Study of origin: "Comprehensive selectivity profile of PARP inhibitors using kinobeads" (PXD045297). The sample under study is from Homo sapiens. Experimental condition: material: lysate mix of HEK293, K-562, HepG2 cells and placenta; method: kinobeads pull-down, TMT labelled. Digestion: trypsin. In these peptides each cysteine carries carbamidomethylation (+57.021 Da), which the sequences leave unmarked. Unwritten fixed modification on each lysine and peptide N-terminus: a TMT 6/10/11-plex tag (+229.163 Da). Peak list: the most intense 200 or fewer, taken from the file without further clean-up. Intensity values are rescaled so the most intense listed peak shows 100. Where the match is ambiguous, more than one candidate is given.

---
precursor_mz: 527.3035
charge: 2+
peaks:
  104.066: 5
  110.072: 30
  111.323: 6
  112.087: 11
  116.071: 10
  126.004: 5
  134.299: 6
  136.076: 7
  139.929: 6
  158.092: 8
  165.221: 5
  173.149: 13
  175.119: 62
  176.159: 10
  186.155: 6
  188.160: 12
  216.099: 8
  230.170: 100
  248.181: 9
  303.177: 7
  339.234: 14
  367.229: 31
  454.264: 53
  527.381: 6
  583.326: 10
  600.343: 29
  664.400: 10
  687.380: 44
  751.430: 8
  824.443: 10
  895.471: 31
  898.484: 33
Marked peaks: 175.119 (y1) | 303.177 (y2) | 600.343 (y5) | 687.380 (y6) | 367.229 (b1) | 454.264 (b2) | 664.400 (b4) | 751.430 (b5) | 158.092 (y1-NH3) | 583.326 (y5-NH3) | 339.234 (a1) | 216.099 (internal-SQ) | 110.072 (immonium H) | 112.087 (immonium R-NH3) | 230.170 (tag ion)
Interpretation: HSPLSQR
Confidence in the match: 95%
Modifications: only the fixed ones; Elemental formula: C42[13C]4H77N14[15N]O13; Monoisotopic mass: 1052.5930 Da; Mass error: -0.5 ppm; Protein match: TANK-binding kinase 1-binding protein 1 (TBKBP1, A7MCY6); Location: 334-340; Organism: Homo sapiens